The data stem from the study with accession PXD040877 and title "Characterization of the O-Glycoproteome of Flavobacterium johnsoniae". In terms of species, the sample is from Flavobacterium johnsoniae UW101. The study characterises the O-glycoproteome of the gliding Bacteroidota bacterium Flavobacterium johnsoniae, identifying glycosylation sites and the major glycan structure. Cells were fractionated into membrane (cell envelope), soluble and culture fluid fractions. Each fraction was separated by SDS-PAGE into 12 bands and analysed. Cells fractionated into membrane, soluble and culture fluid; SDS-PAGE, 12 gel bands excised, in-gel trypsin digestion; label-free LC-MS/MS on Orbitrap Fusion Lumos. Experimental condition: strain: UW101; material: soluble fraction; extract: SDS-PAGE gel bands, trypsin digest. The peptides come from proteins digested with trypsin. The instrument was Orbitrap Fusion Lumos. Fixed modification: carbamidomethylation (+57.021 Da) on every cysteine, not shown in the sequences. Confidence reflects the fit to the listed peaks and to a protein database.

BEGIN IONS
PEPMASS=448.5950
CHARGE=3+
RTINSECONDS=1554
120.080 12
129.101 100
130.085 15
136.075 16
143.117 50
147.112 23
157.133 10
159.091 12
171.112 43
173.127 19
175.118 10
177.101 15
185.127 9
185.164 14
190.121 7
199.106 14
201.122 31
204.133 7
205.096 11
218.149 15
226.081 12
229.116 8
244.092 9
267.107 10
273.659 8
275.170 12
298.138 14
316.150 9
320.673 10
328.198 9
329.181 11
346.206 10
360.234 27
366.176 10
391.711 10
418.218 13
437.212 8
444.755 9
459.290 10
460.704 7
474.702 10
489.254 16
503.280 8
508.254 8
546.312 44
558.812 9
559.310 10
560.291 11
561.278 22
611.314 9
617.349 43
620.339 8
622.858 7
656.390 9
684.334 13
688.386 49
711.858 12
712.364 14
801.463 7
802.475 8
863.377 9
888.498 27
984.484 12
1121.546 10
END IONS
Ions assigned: 129.101 = y1-H2O; 688.386 = y6; 546.312 = y4; 617.349 = y5; 360.234 = y3; 888.498 = y8; 147.112 = y1; 130.085 = y1-NH3; 298.138 = DIS-H2O internal; 159.091 = imm W; 559.310 = y10^2+ iso1; 558.812 = y10^2+; 656.390 = b6; 316.150 = DIS internal; 444.755 = y8^2+; 273.659 = y4^2+; 622.858 = y11^2+; 801.463 = y7
Call: VKDISLAAWGRK (99%)
Modifications: none; Elemental formula: C61H102N18O16; Theoretical neutral mass: 1342.7721 Da; Mass error: -6.6 ppm; Protein match: Adenosylhomocysteinase (ahcY, A5FJK3); Protein positions: 13-24; Organism: Flavobacterium johnsoniae; Order not shown by the fragments: D3-I4, G10-R11
Another precursor seems to contribute: VAVPTTVHCDHLIQAK, 4+, precursor 447.99. Ions: 171.112 = b2; 218.149 = y2; 346.206 = y3; 459.290 = y4; 984.484 = y8; 1121.546 = y9